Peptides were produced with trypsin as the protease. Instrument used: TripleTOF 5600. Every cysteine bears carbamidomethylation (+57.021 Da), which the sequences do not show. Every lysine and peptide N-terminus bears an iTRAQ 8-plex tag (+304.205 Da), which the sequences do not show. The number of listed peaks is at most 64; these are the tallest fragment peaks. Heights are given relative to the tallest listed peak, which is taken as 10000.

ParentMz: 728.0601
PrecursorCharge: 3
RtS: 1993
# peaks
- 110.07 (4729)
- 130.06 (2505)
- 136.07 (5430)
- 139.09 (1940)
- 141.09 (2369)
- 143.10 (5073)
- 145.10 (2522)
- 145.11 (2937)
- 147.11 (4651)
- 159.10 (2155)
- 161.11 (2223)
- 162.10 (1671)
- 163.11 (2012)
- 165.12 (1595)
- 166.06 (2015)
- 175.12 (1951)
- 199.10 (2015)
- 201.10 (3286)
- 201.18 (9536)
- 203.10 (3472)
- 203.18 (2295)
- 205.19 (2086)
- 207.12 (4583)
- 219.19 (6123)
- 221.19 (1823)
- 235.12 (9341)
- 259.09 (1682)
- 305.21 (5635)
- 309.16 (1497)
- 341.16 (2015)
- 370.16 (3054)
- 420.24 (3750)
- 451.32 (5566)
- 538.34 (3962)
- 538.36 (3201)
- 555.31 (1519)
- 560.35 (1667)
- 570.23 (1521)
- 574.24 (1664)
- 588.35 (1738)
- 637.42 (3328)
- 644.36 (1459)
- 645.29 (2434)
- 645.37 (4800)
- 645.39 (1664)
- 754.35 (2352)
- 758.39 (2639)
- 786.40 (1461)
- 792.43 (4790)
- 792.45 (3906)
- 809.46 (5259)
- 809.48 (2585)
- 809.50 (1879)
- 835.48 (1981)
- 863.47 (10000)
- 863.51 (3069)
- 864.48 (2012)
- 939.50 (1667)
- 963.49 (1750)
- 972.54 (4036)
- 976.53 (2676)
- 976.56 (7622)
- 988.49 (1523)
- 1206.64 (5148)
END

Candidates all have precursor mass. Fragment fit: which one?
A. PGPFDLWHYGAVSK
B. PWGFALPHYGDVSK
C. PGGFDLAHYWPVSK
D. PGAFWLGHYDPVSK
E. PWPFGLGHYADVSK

PWGFALPHYGDVSK, listed as B. Series b and y, matched ions: 3 for A, 12 for B, 3 for C, 6 for D and 4 for E.

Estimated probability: 0.99
Peak identities:
  110.07 imm(H)
  136.07 imm(Y)
  451.32 y1
  538.34 y2
  555.31 y7 2+
  560.35 a2
  588.35 b2
  637.42 y3
  645.37 b3
  792.43 b4
  809.46 y5
  835.48 a5
  863.47 b5
  972.54 y6
  976.56 b6
  1206.64 y8